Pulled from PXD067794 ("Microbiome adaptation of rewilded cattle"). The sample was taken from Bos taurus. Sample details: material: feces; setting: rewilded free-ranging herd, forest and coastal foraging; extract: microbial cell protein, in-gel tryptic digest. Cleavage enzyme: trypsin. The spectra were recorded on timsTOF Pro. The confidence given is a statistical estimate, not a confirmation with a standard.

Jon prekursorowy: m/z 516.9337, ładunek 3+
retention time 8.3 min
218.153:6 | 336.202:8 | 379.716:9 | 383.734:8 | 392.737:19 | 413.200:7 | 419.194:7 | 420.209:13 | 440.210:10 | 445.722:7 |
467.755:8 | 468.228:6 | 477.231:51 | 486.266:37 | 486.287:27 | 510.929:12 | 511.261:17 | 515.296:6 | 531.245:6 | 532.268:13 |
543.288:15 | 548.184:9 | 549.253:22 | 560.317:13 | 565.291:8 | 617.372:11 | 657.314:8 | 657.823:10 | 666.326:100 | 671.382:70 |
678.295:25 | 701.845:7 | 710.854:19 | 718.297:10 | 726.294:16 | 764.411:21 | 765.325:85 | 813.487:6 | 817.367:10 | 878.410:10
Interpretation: IRTDGKISEESDAK
Conf.: 0.99
Chemical formula: C63H109N19O26
Share of listed intensity explained: 65%
Bond coverage: 9 of 13
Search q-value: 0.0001
From protein: ATP synthase F(1) complex subunit alpha, mitochondrial (ATP5F1A, P19483)
Measured neutral mass: 1547.779 Da
Ions assigned: 218.153 -> y2, 420.209 -> y4, 549.253 -> y5, 678.295 -> y6, 765.325 -> y7, 878.410 -> y8, 532.268 -> y10²⁺, 486.266 -> b4, 543.288 -> b5, 671.382 -> b6, 392.737 -> b7²⁺, 565.291 -> b10²⁺, 666.326 -> b12²⁺, 701.845 -> b13²⁺, 531.245 -> y5-H2O, 383.734 -> b7-H2O²⁺, 657.314 -> b12-H2O²⁺, 515.296 -> a5, 510.929 -> p-H2O³⁺, 511.261 -> p-NH3³⁺